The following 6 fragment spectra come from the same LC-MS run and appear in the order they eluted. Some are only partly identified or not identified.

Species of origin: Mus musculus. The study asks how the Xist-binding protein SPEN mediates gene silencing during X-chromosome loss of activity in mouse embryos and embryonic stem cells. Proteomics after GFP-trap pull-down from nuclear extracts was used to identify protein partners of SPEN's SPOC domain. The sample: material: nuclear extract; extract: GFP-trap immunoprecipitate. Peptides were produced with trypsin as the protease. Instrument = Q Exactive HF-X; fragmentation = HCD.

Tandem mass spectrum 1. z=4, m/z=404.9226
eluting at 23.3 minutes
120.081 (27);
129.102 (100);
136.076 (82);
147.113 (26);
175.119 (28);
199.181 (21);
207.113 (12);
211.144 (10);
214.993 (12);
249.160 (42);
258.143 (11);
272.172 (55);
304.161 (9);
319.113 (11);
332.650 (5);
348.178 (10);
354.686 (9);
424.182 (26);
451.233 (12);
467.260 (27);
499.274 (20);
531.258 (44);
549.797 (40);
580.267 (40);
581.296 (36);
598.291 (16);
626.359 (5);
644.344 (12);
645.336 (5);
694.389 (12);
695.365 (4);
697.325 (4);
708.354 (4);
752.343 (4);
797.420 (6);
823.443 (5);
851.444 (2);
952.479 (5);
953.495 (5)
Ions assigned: no ion series assigned
Match: no peptide assigned

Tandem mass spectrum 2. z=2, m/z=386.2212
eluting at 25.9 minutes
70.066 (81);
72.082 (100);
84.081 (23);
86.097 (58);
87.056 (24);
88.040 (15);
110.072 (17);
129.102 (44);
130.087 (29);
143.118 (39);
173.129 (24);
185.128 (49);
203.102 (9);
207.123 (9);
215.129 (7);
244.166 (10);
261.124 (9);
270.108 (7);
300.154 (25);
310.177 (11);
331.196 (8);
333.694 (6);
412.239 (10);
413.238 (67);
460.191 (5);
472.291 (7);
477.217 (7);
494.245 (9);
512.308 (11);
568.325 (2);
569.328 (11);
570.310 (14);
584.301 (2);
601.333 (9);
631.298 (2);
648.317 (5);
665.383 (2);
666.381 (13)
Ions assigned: no ion series assigned
Match: unknown

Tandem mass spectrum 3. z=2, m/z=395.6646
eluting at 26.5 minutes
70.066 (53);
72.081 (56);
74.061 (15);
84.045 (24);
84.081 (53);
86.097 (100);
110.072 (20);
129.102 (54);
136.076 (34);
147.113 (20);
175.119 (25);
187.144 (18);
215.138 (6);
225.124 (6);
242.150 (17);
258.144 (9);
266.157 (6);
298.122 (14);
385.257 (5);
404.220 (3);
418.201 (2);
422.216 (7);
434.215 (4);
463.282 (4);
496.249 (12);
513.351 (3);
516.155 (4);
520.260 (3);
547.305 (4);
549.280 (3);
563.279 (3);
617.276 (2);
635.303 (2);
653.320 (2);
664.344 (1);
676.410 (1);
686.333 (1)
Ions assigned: no ion series assigned
Match: none found

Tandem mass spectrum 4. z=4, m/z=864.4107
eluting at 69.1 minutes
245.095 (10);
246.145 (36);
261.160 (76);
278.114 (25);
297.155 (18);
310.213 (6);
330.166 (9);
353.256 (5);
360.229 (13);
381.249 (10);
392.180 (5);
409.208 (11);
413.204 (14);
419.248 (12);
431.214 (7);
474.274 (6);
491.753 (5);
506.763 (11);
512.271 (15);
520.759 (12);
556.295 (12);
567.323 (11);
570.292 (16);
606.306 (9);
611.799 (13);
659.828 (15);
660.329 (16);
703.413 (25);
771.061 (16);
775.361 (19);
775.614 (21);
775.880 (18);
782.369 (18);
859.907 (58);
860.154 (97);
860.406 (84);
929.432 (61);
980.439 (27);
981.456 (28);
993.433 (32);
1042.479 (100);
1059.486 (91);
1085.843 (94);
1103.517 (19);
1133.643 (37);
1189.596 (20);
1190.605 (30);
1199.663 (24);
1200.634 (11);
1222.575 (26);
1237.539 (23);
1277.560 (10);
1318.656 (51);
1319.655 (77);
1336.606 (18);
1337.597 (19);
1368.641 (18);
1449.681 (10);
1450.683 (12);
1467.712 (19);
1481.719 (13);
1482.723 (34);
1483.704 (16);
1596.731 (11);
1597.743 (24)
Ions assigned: no ion series assigned
Match: no peptide assigned

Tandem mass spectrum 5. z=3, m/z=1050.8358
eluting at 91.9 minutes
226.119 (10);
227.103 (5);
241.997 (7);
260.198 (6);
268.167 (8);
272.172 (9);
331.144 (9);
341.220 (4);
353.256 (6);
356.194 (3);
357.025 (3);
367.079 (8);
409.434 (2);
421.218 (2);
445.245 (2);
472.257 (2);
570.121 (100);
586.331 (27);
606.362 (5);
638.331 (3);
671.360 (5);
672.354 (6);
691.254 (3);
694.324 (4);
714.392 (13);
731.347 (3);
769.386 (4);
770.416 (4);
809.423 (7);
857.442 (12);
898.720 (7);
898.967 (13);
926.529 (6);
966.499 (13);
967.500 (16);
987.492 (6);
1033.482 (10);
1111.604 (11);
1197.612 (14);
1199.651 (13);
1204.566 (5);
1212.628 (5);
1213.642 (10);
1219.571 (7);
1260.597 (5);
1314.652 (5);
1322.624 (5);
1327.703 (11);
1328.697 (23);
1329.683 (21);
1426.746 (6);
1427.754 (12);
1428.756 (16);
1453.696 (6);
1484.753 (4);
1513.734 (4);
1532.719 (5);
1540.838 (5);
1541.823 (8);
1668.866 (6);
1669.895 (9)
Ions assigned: no ion series assigned
Match: none found

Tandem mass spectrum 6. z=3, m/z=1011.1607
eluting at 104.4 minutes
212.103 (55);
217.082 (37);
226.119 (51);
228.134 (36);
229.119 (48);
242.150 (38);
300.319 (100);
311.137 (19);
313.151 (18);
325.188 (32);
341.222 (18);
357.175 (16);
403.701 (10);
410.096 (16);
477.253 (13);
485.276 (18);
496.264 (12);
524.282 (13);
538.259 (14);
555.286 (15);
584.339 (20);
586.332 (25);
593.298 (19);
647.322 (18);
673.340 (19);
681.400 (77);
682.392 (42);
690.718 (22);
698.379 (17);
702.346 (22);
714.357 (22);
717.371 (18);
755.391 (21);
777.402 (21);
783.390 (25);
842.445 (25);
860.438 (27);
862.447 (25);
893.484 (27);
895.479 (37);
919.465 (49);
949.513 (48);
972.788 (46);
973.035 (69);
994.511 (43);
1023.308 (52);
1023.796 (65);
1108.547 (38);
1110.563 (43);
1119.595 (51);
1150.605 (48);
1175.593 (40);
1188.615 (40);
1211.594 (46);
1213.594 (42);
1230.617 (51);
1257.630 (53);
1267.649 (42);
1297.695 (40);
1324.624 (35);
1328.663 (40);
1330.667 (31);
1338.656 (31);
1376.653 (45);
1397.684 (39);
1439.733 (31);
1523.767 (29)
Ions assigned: no ion series assigned
Match: not identified